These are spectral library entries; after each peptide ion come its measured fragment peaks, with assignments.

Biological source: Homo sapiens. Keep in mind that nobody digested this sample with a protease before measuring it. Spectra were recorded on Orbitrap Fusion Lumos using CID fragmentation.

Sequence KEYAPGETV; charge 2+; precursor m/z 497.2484
<peaks>
151.084 (0.18)
178.257 (0.20)
219.133 (0.29) (y2)
258.144 (0.29) (b2)
284.124 (0.11) (int(PGE))
298.139 (0.13)
311.170 (0.05)
312.156 (0.12)
316.149 (0.06)
329.181 (0.14)
338.673 (0.54)
339.175 (1.00)
385.171 (0.17) (int(PGET))
387.187 (0.04) (y4-H2O)
406.718 (0.05)
421.208 (0.25) (b3)
422.710 (0.05)
424.728 (0.21)
438.708 (0.36) (b8++)
440.722 (0.17)
442.737 (0.05)
465.240 (0.06)
466.229 (0.16)
468.717 (0.05)
474.233 (0.23) (b4-H2O)
478.742 (0.11)
479.238 (0.35)
480.231 (0.05)
482.889 (0.06)
484.240 (0.15) (y5-H2O)
492.244 (0.72) (b4)
502.250 (0.48) (y5)
573.284 (0.23) (y6)
579.288 (0.06)
589.299 (0.04) (b5)
676.341 (0.16)
677.342 (0.51)
764.402 (0.05)
775.361 (0.90) (b7)
876.408 (0.57) (b8)
</peaks>
Reliability: 0.99

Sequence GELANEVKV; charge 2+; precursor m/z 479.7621
<peaks>
151.085 (0.10)
159.076 (0.08) (a2)
187.071 (0.13) (b2)
202.107 (0.22)
246.180 (0.50) (y2)
284.683 (0.14)
300.154 (0.13) (b3)
334.726 (0.36)
345.248 (0.10) (y3)
367.132 (0.10)
371.191 (0.14) (b4)
379.245 (0.18)
384.734 (0.17)
386.731 (0.18) (y7++)
405.272 (0.13)
412.272 (0.19)
412.607 (0.33)
412.711 (0.09) (b8-NH3++)
412.941 (0.15)
421.222 (0.27) (b8++)
445.609 (0.09)
445.945 (0.20)
446.279 (0.12)
451.015 (0.08)
458.165 (0.09)
462.246 (0.11)
485.284 (0.12)
568.312 (0.10)
576.368 (0.19)
576.869 (0.37)
585.374 (0.21)
588.335 (0.31) (y5)
597.249 (0.09) (b6-NH3)
614.275 (0.10) (b6)
659.371 (0.45) (y6)
685.390 (0.19)
696.319 (1.00) (b7-NH3)
713.345 (0.60) (b7)
772.455 (0.58) (y7)
841.440 (0.66) (b8)
</peaks>
Reliability: 0.99